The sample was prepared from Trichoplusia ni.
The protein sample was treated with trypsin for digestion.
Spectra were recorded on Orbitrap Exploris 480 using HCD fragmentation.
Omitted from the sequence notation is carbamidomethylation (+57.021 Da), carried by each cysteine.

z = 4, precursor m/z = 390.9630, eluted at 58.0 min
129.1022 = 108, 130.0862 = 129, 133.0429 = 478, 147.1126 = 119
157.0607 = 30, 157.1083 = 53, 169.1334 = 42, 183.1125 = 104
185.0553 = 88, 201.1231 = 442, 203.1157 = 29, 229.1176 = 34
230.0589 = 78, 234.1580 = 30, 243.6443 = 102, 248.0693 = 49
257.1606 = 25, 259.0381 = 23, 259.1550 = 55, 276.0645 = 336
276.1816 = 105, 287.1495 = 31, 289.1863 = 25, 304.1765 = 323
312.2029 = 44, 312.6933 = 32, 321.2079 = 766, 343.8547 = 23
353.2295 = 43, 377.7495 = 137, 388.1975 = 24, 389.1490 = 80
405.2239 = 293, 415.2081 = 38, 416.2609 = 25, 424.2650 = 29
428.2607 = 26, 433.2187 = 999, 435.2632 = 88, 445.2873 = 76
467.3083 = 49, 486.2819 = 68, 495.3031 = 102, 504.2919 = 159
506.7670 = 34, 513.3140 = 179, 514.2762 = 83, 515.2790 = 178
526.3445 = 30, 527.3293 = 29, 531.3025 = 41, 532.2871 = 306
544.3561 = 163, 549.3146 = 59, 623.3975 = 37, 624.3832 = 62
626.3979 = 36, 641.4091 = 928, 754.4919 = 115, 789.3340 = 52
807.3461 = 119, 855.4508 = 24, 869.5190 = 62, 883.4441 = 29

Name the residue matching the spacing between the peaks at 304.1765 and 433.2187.
Delta = 129.0422; match: glutamate (E) (residue mass 129.0426).

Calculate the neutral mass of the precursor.
Neutral mass = 4 × (m/z − 1.00728) = 1559.823 Da.

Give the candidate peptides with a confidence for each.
{"RFEVCDLPVRAAK": "99%"}

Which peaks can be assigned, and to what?
y1-H2O = 129.1022, y1-NH3 = 130.0862, imm. C(cam) = 133.0429, y1 = 147.1126, y2-NH3 = 201.1231, internal EV = 229.1176, internal CD-CO = 248.0693, internal CD = 276.0645, a2 = 276.1816, b2-NH3 = 287.1495, y3 = 289.1863, b2 = 304.1765, y6-NH3 2+ = 312.6933, y6 2+ = 321.2079, y9 3+ = 343.8547, internal PVR = 353.2295, y7 2+ = 377.7495, internal EVC = 389.1490, a3 = 405.2239, b3-H2O = 415.2081, internal PVRA = 424.2650, y4-NH3 = 428.2607, b3 = 433.2187, y8 2+ = 435.2632, y4 = 445.2873, internal PVRAA = 495.3031, a4 = 504.2919, y9-NH3 2+ = 506.7670, b4-H2O = 514.2762, y9 2+ = 515.2790, y5-NH3 = 527.3293, b4 = 532.2871, y5 = 544.3561, y6-NH3 = 624.3832, y6 = 641.4091, y7 = 754.4919, b6-H2O = 789.3340, b6 = 807.3461, y8 = 869.5190

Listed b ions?
b2, b3, b4 and b6.

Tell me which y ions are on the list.
y1, y3, y4, y5, y6, y7, y8 and y9.

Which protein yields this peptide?
Coatomer subunit beta' (LOC113504086, A0A7E5WNS7), residues 52 to 64.